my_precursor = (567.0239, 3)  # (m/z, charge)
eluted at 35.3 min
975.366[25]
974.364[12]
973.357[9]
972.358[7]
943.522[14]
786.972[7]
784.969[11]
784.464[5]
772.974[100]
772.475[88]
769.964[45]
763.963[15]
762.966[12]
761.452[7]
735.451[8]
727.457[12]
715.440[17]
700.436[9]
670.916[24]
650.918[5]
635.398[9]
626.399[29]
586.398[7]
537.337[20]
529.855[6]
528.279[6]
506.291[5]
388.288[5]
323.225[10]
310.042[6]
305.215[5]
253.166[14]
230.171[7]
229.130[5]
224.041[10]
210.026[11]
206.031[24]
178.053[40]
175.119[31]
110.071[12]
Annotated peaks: y1 (175.119), y2-NH3 (229.130), b2-NH3 (253.166), intact tag (305.215), b4 (528.279), y7++ (529.855), b6++ (537.337), y8++ (586.398), y6 (626.399), b8++ (635.398), y9++ (650.918), b9++ (670.916), y10++ (715.440), b10++ (727.457)
Candidates:
1) LREELK[+304.2071]PVALAR | 0.99
PTMs: a TMTpro tag on K6 | Formula: C70[13C]7H136N20[15N]2O20 | Monoisotopic mass: 1698.0477 Da | Matched intensity: 27% | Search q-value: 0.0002 | Protein: Lipoamide acyltransferase component of branched-chain alpha-keto acid dehydrogenase complex, mitochondrial (Dbt, P53395) | Protein positions: 290-301 | Organism: Mus musculus | Observed mass: 1698.050 Da | Order taken from the database: L1-R2, P7-V8

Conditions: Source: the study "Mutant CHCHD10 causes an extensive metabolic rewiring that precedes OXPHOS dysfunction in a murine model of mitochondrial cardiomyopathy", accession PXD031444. Sample from Mus musculus. The sample: material: heart. Peptides were produced with trypsin as the protease. Instrument: Orbitrap Fusion Lumos; fragmentation: HCD.